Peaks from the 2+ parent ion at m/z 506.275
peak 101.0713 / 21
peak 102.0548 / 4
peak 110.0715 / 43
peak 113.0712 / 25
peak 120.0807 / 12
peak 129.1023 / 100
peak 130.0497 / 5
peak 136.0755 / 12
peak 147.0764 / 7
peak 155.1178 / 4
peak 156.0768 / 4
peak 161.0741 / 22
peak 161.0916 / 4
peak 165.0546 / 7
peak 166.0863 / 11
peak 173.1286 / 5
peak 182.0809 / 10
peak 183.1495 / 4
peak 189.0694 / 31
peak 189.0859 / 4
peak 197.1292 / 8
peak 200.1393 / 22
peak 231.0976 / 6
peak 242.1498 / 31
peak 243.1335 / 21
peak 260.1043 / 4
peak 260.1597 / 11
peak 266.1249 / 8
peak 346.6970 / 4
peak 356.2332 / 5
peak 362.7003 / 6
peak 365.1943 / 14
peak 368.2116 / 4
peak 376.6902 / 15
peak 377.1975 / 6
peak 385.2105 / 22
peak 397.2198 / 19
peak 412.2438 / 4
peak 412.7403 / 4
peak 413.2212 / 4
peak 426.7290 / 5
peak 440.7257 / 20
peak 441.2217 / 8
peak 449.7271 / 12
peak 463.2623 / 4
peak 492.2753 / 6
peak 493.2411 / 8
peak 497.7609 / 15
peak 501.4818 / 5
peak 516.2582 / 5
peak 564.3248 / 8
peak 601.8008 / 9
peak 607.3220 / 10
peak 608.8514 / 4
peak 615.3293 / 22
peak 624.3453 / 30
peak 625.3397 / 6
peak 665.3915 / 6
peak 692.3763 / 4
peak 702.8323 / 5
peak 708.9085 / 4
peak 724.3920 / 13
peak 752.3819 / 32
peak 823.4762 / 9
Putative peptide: GMAKGAVHQL
Match probability: 99%
PTMs: none
Elemental formula: C43H74N14O12S
Calculated monoisotopic mass: 1010.5331 Da
Intensity explained: 49%
Protein: Dihydropteridine reductase (QDPR, P09417)
Taxon: Homo sapiens
Neutral mass: 1010.535 Da
Residues the ladder does not order: G1-M2, G5-A6
Peak assignments: 101.0713 is Imm-Q | 110.0715 is Imm-H | 161.0741 is a2 | 189.0694 is b2 | 242.1498 is y2-H2O | 243.1335 is y2-NH3 | 260.1043 is b3 | 260.1597 is y2 | 365.1943 is int VHQ | 368.2116 is y7-NH3(2+) | 376.6902 is b8(2+) | 397.2198 is y3 | 412.2438 is y8(2+) | 440.7257 is b9(2+) | 497.7609 is precursor-NH3(2+) | 516.2582 is b6 | 607.3220 is y6-NH3 | 615.3293 is b7 | 624.3453 is y6 | 724.3920 is a8 | 752.3819 is b8 | 823.4762 is y8

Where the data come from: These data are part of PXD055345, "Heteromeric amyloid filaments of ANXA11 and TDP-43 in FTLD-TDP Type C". Source species: Homo sapiens. Experimental condition: material: prefrontal cortex, sarkosyl-insoluble filament extract; clinical group: FTLD-TDP type C; extract: sarkosyl-insoluble, chymotrypsin digest; fraction: 3. Proteolysis was carried out with chymotrypsin. Fragmentation by HCD; spectra measured on Q Exactive Plus.